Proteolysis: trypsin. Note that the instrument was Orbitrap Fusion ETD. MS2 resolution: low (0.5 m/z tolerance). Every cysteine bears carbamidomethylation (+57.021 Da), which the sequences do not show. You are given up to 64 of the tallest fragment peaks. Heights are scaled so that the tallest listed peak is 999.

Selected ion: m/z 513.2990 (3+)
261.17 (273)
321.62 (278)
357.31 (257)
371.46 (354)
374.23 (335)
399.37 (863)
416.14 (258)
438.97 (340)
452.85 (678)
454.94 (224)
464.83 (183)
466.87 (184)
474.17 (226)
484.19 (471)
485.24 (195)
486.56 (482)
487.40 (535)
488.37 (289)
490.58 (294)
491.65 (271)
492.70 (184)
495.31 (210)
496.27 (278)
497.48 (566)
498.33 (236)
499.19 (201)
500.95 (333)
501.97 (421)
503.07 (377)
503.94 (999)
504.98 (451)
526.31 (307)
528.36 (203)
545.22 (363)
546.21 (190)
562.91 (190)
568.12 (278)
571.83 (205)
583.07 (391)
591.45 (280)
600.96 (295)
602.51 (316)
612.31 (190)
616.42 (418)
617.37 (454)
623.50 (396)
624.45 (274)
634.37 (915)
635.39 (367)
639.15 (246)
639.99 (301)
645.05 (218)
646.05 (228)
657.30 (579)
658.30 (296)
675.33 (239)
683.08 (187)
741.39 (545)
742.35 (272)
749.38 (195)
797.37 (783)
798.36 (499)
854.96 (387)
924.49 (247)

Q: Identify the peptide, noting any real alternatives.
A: TKIMAPVYFILGGK (prob. 99%)

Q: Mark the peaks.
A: 261.17 y3, 321.62 b6++, 371.46 b7++, 374.23 y4, 399.37 y7++, 452.85 b8++, 474.17 b4, 487.40 y5, 497.48 y9++, 526.31 b9++, 545.22 b5, 583.07 b10++, 634.37 y6, 635.39 y6 M+1, 741.39 b7, 742.35 b7 M+1, 797.37 y7, 798.36 y7 M+1

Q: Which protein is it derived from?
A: Acid ceramidase (Asah1, Q9WV54), residues 272 to 285.